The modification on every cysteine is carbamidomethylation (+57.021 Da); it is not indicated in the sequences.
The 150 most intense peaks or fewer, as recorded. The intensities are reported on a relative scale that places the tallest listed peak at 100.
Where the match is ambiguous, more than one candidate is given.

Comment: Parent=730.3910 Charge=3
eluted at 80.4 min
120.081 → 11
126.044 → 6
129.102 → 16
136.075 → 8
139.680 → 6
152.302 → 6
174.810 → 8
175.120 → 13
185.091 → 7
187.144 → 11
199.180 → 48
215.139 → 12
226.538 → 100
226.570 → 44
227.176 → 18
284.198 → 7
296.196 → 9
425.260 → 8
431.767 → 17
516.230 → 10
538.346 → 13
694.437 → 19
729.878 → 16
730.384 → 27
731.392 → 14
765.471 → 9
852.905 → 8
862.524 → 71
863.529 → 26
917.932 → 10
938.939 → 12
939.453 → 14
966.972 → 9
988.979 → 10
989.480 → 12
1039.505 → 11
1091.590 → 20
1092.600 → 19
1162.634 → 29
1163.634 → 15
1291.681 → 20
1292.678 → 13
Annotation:
* 175.12 = y1
* 425.26 = y3
* 538.35 = y4
* 694.44 = y6
* 765.47 = y7
* 862.52 = y8
* 431.77 = y8++
* 1091.59 = y11
* 1162.63 = y12
* 1291.68 = y13
* 227.18 = b2
* 284.20 = b3
* 199.18 = a2
* 863.53 = y8 13C
* 1092.60 = y11 13C
* 1163.63 = y12 13C
* 1292.68 = y13 13C
Interpretation: LLGVDDTAIEAGGDPAGVLHIR
Match probability: 99%
Close rivals: none
Calculated mass: 2188.1488 Da; Mass error: +1.1 ppm; Bonds covered: 11 of 21; Source protein: AMP-dependent synthetase/ligase domain-containing protein (FOMPIDRAFT_1023925, S8FPD4); Residues: 513-534; Measured neutral mass: 2188.151 Da

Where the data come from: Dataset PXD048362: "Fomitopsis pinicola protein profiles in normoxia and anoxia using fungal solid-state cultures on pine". Source organism: Fomitopsis pinicola. Proteins were proteolysed with trypsin. The mass spectrometer used for acquisition was Orbitrap Exploris 480.